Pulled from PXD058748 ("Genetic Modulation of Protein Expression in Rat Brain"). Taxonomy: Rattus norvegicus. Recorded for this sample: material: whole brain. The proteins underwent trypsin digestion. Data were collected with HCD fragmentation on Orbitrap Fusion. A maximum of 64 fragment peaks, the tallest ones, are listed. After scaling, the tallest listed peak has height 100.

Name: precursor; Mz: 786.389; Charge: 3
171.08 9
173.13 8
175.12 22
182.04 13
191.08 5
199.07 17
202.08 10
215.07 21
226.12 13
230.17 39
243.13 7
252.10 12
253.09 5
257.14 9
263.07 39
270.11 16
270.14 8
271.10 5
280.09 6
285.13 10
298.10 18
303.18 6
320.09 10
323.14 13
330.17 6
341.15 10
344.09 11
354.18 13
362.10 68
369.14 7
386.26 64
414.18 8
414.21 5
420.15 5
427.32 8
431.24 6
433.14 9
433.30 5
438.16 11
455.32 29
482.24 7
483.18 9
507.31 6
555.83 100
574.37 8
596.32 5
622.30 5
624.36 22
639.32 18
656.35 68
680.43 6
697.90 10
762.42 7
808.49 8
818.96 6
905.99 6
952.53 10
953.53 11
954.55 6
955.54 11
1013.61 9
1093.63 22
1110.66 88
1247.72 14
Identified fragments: 175.12 y1, 303.18 y2, 431.24 y3, 656.35 y5, 1013.61 y6, 507.31 y6 2+, 1110.66 y7, 555.83 y7 2+, 1247.72 y8, 624.36 y8 2+, 697.90 y9 2+, 762.42 y10 2+, 818.96 y11 2+, 905.99 y13 2+, 215.07 b2, 362.10 b3, 433.14 b4, 414.21 y3-NH3, 639.32 y5-NH3, 1093.63 y7-NH3, 298.10 b3-CH4SO, 344.09 b3-H2O, 369.14 b4-CH4SO, 483.18 b5-CH4SO, 202.08 internal NS, 226.12 internal PQ, 243.13 internal IE, 257.14 internal FH-CO, 263.07 internal DM[Oxidation], 285.13 internal FH, 330.17 internal SIE, 354.18 internal PQQ, 414.18 internal EFH, 420.15 internal M[Oxidation]ANS, 427.32 internal PK[TMT6plex]-CO, 455.32 internal PK[TMT6plex], 482.24 internal PQQQ, 680.43 internal PK[TMT6plex]PQ, 808.49 internal PK[TMT6plex]PQQ, 230.17 whole tag
Proposed sequence: [Acetyl]-GDM[Oxidation]ANSSIEFHPK[TMT6plex]PQQQR
Estimated probability: 0.99
Matched intensity: 74% | Bond coverage: 14 of 17 | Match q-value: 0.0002 | Stretches of unproven order: G1-D2, P14-Q15